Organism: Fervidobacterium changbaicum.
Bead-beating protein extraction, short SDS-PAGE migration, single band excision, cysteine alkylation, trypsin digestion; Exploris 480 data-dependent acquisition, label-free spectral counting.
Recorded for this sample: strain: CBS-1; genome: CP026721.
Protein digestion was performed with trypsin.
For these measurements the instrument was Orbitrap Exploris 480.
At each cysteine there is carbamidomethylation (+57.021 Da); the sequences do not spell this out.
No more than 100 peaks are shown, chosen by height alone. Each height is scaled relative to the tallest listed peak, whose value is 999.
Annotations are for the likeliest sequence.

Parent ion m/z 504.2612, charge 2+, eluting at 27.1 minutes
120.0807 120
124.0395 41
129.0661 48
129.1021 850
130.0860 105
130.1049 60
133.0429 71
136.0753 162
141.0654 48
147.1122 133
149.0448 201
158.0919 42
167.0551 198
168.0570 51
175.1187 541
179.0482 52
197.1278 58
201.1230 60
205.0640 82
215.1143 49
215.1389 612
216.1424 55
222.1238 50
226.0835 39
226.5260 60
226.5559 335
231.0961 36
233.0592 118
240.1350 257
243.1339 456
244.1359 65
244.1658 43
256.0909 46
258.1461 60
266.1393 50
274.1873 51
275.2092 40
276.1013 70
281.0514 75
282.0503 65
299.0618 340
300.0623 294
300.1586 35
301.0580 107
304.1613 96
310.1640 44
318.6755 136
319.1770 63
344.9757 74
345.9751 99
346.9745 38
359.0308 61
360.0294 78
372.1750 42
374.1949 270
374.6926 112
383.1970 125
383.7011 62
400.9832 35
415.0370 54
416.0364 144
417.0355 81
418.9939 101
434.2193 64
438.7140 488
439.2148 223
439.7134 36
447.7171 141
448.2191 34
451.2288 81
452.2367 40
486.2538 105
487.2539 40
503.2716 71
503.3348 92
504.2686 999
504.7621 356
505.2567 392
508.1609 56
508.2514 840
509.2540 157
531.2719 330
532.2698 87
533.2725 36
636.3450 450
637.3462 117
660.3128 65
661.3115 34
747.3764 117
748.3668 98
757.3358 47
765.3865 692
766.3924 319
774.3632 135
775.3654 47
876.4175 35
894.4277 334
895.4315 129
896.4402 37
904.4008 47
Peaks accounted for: [(508.2514, "y4"), (765.3865, "y6"), (215.1389, "a2"), (175.1187, "y1"), (438.7140, "y7-H2O++"), (243.1339, "b2"), (636.3450, "y5"), (894.4277, "y7"), (766.3924, "y6 iso1"), (374.1949, "y6-H2O++"), (240.1350, "int. EK-H2O"), (439.2148, "y7-H2O++ iso1"), (509.2540, "y4 iso1"), (447.7171, "y7++"), (318.6755, "y5++"), (895.4315, "y7 iso1"), (383.1970, "y6++"), (120.0807, "imm(F)"), (637.3462, "y5 iso1"), (747.3764, "y6-H2O"), (374.6926, "y6-H2O++ iso1"), (748.3668, "y6-NH3"), (304.1613, "y2"), (451.2288, "y3"), (244.1359, "b2 iso1"), (319.1770, "y5++ iso1"), (383.7011, "y6++ iso1"), (258.1461, "int. EK"), (216.1424, "a2 iso1"), (310.1640, "y5-NH3++"), (158.0919, "y1-NH3"), (372.1750, "b3"), (452.2367, "y3 iso1"), (896.4402, "y7 iso2"), (439.7134, "y7-H2O++ iso2"), (876.4175, "y7-H2O"), (448.2191, "y7++ iso1")]
Call: LEEKGFER (99%)
Mods: none
Calculated mass: 1006.5084 Da
Explained intensity: 49%
Backbone bonds with an ion: 7 of 7
Protein: Probable glycine dehydrogenase (decarboxylating) subunit 1 (gcvPA, A0ABX5QQR5)
Taxon: Fervidobacterium changbaicum
Precursor neutral mass: 1006.508 Da
Termini: one end was not made by the enzyme
Stretches of unproven order: none